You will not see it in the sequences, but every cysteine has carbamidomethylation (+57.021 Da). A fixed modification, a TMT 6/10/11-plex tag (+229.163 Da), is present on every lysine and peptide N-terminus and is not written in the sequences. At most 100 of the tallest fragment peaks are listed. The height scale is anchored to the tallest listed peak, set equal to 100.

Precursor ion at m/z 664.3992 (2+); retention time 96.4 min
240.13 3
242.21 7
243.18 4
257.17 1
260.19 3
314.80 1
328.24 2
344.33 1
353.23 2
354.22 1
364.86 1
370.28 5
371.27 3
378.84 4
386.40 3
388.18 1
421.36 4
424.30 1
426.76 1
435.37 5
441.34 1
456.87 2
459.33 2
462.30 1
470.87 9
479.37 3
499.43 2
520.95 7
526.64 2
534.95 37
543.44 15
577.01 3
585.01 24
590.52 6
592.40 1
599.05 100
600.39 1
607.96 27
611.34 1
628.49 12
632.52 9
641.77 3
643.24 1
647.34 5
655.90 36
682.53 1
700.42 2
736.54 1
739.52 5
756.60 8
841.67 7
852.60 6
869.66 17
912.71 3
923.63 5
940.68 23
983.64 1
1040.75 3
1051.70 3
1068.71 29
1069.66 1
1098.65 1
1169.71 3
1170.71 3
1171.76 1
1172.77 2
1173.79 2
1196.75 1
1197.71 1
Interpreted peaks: y2 +QL = 260.19, b1 +R = 386.40, b3 +IE = 628.49, b4 +Q = 756.60, b4(2+) = 378.84, b5 +I = 869.66, b5(2+) = 435.37, b6 +A = 940.68, b6(2+) = 470.87, b7 +Q = 1068.71, b7(2+) = 534.95, b8(2+) +Q = 599.05, y2-H2O = 242.21, y3-H2O = 370.28, b4-NH3 = 739.52, b5-NH3 = 852.60, b6-NH3 = 923.63, b7-NH3 = 1051.70, a5 = 841.67, a6 = 912.71, a7 = 1040.75, b7+i = 1069.66
Peptide matches:
1. RIEQIAQQL (confidence 99%)
Monoisotopic mass: 1326.7822 Da | Precursor error: +1.2 ppm | Matched intensity: 59% | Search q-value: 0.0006 | Species: Homo sapiens | Observed mass: 1326.784 Da

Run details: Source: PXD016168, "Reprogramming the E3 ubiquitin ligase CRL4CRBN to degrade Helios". The sample under study is from Homo sapiens. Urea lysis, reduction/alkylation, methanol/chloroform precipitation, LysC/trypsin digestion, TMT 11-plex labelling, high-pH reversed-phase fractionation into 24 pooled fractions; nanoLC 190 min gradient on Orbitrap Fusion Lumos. Conditions of this sample: run type: fraction series; strain: Jurkat; material: cells; health: T-cell acute lymphoblastic leukemia cell line; time: 4 hours; tmt channels: vehicle (DMSO) x3, ALV1 1 µM, ALV2 1 µM; fraction: 13. The peptides come from proteins digested with trypsin. Instrument: Orbitrap Fusion Lumos; fragmentation: CID. Expect fragment mass errors of up to 0.5 m/z.